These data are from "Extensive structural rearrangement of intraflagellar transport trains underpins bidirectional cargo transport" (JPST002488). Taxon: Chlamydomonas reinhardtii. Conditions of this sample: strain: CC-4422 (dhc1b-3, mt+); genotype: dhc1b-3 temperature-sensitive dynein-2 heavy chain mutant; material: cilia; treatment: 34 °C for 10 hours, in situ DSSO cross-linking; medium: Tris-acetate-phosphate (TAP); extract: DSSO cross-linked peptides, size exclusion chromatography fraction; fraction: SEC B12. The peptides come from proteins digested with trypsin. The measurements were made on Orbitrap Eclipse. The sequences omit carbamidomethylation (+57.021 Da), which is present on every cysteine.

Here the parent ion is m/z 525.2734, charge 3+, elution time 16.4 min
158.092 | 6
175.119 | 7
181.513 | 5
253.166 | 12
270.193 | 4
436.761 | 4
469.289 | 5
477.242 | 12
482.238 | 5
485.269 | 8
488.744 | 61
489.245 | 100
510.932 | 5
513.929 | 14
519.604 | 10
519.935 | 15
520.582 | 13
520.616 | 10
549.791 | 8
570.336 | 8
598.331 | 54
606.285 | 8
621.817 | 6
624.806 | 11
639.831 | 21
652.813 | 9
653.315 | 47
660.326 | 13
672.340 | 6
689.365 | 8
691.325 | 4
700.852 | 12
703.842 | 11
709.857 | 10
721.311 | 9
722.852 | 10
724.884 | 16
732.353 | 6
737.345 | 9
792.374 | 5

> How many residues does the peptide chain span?
It contains 15 residues.

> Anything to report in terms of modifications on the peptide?
No, none.

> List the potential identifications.
LRGAAEVRDESGTGR
Confidence: very strong

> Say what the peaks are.
175.119 y1; 477.242 y5; 606.285 y6; 721.311 y7; 488.744 y9²⁺; 652.813 y13²⁺; 270.193 b2; 469.289 b5; 598.331 b6; 158.092 y1-NH3; 253.166 b2-NH3; 570.336 a6

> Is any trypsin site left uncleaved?
2 (after R2 and R8).

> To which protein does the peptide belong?
Uncharacterized protein (CHLRE_04g224250v5, A0A2K3DUG8), residues 531 to 545.

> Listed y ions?
y1, y5, y6, y7, y9 and y13.